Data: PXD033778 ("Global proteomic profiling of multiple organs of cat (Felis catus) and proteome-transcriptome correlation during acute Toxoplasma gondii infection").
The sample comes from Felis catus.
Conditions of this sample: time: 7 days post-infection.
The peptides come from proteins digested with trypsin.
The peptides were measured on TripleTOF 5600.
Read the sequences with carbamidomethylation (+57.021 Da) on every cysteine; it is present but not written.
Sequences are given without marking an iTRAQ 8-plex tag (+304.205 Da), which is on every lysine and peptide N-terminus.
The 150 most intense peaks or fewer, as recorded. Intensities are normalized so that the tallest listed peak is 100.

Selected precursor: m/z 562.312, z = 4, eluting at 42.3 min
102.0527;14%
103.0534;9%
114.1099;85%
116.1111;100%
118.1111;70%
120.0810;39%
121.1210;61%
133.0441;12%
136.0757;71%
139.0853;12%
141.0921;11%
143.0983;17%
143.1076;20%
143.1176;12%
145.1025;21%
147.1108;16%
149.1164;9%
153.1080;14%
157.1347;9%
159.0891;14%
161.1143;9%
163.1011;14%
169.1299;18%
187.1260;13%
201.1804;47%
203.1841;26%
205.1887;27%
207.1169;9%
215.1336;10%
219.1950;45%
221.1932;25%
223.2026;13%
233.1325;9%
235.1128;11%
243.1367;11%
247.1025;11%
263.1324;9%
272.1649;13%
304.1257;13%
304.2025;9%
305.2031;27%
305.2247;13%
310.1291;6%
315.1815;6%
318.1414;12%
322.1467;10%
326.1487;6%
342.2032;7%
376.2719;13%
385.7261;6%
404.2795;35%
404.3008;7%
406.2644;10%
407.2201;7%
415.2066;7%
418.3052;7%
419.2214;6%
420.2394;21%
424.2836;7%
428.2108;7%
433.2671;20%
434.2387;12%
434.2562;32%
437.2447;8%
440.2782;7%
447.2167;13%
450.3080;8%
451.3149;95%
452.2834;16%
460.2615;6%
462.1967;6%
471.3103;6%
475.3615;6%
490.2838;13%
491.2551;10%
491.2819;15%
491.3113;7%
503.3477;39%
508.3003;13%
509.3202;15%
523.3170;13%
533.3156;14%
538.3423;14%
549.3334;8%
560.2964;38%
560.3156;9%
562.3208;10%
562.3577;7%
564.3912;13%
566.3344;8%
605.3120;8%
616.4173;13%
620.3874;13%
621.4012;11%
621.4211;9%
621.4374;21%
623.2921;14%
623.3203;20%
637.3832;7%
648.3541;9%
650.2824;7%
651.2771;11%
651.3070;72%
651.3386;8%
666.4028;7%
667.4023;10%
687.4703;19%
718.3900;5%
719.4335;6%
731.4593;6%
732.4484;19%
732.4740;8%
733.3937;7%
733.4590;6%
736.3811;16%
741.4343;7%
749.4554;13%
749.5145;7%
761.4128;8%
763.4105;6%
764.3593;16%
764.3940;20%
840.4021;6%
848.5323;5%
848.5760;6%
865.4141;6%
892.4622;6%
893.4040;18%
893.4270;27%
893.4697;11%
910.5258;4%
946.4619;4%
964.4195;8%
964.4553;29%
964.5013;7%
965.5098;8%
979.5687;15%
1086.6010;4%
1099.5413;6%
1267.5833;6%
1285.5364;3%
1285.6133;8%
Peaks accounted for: 451.31 = y1, 564.39 = y2, 621.42 = y3, 848.53 = y5, 434.26 = b1, 491.28 = b2, 651.31 = b3, 764.39 = b4, 893.43 = b5, 964.46 = b6, 1285.61 = b9, 732.45 = y4-NH3, 946.46 = b6-H2O, 1267.58 = b9-H2O, 406.26 = a1, 623.32 = a3, 133.04 = immonium C(cam), 136.08 = immonium Y, 114.11 = reporter ion, 116.11 = reporter ion, 118.11 = reporter ion, 121.12 = reporter ion
Candidate: EGCLEAYTGIVQGLK (confident)
Mods: only the fixed ones | Calculated mass: 2245.2238 Da | Matched intensity: 35% | Cleavages seen: 11 of 14 | Species: Felis catus | Order not fixed by the main ion series: Y7-G9, V11-Q12